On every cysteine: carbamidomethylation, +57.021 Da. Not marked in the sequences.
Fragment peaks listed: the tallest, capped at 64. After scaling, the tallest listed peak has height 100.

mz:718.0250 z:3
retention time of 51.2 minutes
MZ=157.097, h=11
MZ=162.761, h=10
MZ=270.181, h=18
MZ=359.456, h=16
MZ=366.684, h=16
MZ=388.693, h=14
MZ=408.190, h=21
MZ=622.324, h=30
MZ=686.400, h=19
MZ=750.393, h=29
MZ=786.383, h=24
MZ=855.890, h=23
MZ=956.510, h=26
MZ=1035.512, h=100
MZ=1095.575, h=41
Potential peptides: {"GVLATPDYSNVGDLQTLNM(+15.99)K": "strong, 90%"}
Calculated monoisotopic mass: 2151.0518 Da
Mass error: +0.6 ppm
Intensity explained: 49%
Protein: Isocitric dehydrogenase subunit beta (Idh3b, Q9VD58)
Position in protein: 101-120
Taxon: Drosophila melanogaster
Measured neutral mass: 2151.053 Da
Assigned peaks: 408.190 (y(3)); 622.324 (y(5)); 1035.512 (y(9)); 157.097 (b(2)); 270.181 (b(3)); 366.684 (y(6)-H2O++)

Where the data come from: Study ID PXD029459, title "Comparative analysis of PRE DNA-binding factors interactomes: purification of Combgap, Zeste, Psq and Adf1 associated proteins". Organism: Drosophila melanogaster. Recorded for this sample: strain: S2 cells; material: nuclear extract; extract: immunoprecipitation eluate. The digest was prepared with trypsin. Source instrument: Orbitrap Fusion Lumos.